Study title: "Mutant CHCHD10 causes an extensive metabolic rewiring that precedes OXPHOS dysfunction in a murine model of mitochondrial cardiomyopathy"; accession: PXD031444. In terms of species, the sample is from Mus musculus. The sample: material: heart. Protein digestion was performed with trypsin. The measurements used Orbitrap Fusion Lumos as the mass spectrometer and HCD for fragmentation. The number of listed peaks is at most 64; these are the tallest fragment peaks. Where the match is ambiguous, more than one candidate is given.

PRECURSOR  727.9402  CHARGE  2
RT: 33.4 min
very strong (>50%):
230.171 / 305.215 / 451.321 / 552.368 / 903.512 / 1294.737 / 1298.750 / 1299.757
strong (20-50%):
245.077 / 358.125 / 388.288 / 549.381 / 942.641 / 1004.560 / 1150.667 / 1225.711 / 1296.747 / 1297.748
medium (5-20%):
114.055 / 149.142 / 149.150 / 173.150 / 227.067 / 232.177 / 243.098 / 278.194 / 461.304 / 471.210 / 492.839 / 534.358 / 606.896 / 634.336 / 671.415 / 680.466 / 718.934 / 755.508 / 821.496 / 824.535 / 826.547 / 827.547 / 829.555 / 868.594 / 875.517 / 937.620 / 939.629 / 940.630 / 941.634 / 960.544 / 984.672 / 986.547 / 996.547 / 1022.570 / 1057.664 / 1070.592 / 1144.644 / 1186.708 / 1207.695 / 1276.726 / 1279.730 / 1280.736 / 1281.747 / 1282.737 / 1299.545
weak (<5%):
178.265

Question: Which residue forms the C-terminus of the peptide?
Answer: Lysine, K.

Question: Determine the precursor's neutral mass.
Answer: 1453.866 Da, the result of (m/z minus 1.00728) times 2.

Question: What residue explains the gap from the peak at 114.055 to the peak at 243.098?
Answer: They sit 129.043 apart, and that matches glutamate (E) (residue mass 129.043).

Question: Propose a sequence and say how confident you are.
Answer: [+42.0106]-AEDIK[+304.2071]TK[+304.2071]
Confidence in the match: almost certain

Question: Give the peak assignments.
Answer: b1 114.055; b2 243.098; intact tag 305.215; b3 358.125; y1 451.321; b4 471.210; y2-H2O 534.358; y4^2 549.381; y2 552.368; y5^2 606.896; y6^2 671.415; precursor-H2O^2 718.934; a5 875.517; b5 903.512; y3 984.672; b6-H2O 986.547; b6 1004.560